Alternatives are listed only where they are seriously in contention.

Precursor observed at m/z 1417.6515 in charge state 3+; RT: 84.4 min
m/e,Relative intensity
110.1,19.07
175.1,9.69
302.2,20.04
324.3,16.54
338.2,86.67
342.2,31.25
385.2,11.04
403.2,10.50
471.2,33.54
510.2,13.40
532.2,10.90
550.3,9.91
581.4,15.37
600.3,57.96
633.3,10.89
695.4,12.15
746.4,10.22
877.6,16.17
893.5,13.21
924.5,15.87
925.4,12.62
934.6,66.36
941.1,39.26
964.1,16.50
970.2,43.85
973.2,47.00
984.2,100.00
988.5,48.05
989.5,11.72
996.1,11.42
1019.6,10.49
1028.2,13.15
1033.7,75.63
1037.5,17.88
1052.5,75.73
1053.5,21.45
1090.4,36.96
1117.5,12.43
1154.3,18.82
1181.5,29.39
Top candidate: GFHEEPQVLHYDADDGGVVLQPGM(ox)TFTIEPM(ox)LNAGDYR, 90%
Mods: oxidation on M24 and oxidation on M31; Elemental formula: C187H276N48O62S2; Monoisotopic mass: 4249.9361 Da; Backbone bonds with an ion: 18 of 37; Neutral mass: 4249.933 Da; Residues the ladder does not order: G1-H3, P6-V8, H10-D15, P22-I28, P30-L32, G35-D36
Explained peaks: {"imm H": 110.1, "y1": 175.1, "y2": 338.2, "b3": 342.2, "b4": 471.2, "y4": 510.2, "y5": 581.4, "b5": 600.3, "y6": 695.4, "b15(2+)": 877.6, "b8": 924.5, "b17(2+)": 934.6, "y17(2+)": 973.2, "b18(2+)": 984.2, "b9-18": 1019.6, "b19(2+)": 1033.7, "b9": 1037.5, "y9": 1052.5, "y9 iso1": 1053.5, "b20(2+)": 1090.4, "b21(2+)": 1154.3, "y10": 1181.5}

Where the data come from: Experimental condition: organism: Salmonella enterica serovar Typhimurium; material: cells; medium: M9CA medium with glucose. The protease used was trypsin. Spectra were acquired on Orbitrap Fusion Lumos. Low-resolution MS/MS; allow 0.5 m/z on fragment masses.